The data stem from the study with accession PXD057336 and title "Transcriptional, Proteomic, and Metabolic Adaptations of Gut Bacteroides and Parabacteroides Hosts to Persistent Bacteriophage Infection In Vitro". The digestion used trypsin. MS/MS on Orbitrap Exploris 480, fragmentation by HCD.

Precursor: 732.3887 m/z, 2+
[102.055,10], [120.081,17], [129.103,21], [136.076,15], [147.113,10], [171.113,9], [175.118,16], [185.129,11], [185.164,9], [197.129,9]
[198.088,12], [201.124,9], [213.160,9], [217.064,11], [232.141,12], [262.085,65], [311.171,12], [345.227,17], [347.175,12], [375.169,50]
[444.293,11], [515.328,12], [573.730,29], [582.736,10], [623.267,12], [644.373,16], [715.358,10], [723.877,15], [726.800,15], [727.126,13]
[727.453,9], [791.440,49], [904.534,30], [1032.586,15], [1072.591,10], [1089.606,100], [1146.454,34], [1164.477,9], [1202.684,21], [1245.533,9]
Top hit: M(+15.99)NIGQIFEAVLGR, confident
Chemical formula: C64H106N18O19S; Calculated mass: 1462.7602 Da; Precursor mass error: +1.8 ppm; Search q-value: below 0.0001; Neutral mass: 1462.763 Da
Peak labels: y(1) = 175.118, y(2) = 232.141, y(3) = 345.227, y(4) = 444.293, y(5) = 515.328, y(6) = 644.373, y(7) = 791.440, y(8) = 904.534, y(9) = 1032.586, y(10) = 1089.606, y(11) = 1202.684, b(2) = 262.085, b(3) = 375.169, y(10)-NH3 = 1072.591, b(2)-CH4SO = 198.088, b(3)-CH4SO = 311.171, a(3) = 347.175, precursor-NH3^2 = 723.877, internal IG = 171.113, internal VL-CO = 185.164, internal VL = 213.160, Imm-E = 102.055, Imm-F = 120.081